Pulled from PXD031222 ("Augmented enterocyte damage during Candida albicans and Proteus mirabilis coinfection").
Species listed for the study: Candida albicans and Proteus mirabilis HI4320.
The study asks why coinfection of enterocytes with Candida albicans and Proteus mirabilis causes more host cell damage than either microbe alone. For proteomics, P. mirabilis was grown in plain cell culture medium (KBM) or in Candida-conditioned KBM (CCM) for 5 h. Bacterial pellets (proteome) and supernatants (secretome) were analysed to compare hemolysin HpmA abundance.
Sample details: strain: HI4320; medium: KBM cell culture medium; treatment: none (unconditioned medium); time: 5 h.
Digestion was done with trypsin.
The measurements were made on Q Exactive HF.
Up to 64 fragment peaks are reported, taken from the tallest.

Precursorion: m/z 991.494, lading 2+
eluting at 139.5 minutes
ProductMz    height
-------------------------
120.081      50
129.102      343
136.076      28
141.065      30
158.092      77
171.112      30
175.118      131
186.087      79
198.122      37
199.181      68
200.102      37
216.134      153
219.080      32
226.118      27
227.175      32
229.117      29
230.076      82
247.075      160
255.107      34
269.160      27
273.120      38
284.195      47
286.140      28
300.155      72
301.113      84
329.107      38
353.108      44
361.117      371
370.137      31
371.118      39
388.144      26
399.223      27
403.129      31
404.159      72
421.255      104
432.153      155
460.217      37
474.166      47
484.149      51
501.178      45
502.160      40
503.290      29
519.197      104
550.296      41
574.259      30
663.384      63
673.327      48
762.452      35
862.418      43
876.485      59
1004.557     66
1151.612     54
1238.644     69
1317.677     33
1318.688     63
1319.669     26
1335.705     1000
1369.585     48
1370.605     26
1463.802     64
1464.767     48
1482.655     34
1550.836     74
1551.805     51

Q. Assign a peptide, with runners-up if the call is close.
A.
* MDNASKPSFQNVLEFVR [99%]

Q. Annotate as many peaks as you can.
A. {"Imm-F": 120.081, "y(1)-NH3": 158.092, "y(1)": 175.118, "internal NA": 186.087, "internal SK-H2O": 198.122, "internal SK": 216.134, "a(2)": 219.080, "internal DN": 230.076, "b(2)": 247.075, "internal NAS-H2O": 255.107, "internal NAS": 273.120, "internal DNA": 301.113, "b(3)": 361.117, "internal DNAS": 388.144, "a(4)": 404.159, "y(3)": 421.255, "b(4)": 432.153, "internal PSFQ": 460.217, "b(5)-H2O": 501.178, "b(5)-NH3": 502.160, "y(4)": 550.296, "internal PSFQN": 574.259, "y(5)": 663.384, "internal PSFQNV": 673.327, "y(6)": 762.452, "y(7)": 876.485, "y(8)": 1004.557, "y(9)": 1151.612, "y(10)": 1238.644, "y(11)-H2O": 1317.677, "y(11)-NH3": 1318.688, "y(11)": 1335.705, "y(12)": 1463.802, "y(13)": 1550.836}